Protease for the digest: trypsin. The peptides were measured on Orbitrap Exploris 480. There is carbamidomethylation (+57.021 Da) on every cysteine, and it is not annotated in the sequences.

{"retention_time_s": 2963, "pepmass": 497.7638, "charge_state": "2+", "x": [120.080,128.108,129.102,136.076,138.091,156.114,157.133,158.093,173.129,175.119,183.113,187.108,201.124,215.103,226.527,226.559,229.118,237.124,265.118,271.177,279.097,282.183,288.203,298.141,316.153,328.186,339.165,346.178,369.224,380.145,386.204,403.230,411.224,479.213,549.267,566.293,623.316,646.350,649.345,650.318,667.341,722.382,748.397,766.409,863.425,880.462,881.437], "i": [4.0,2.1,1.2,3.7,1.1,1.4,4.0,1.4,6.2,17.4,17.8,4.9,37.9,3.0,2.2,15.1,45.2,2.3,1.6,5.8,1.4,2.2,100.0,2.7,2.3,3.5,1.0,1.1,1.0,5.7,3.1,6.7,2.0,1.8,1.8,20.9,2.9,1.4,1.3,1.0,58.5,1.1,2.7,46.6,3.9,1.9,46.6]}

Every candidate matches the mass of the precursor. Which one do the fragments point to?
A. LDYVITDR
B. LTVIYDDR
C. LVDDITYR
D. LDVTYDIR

Selected: D, LDVTYDIR.

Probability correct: 99%
Annotated peaks: imm. Y at 136.076, y(1)-NH3 at 158.093, y(1) at 175.119, int(DV-CO) at 187.108, a(2) at 201.124, int(DV) at 215.103, b(2) at 229.118, int(TY-CO) at 237.124, int(TY) at 265.118, y(2)-NH3 at 271.177, int(YD) at 279.097, y(2) at 288.203, int(DVT-H2O) at 298.141, int(DVT) at 316.153, b(3) at 328.186, int(TYD) at 380.145, y(3)-NH3 at 386.204, y(3) at 403.230, b(4)-H2O at 411.224, int(DVTY) at 479.213, y(4)-NH3 at 549.267, y(4) at 566.293, y(5)-NH3 at 650.318, y(5) at 667.341, y(6)-H2O at 748.397, y(6) at 766.409, y(7)-H2O at 863.425, y(7) at 881.437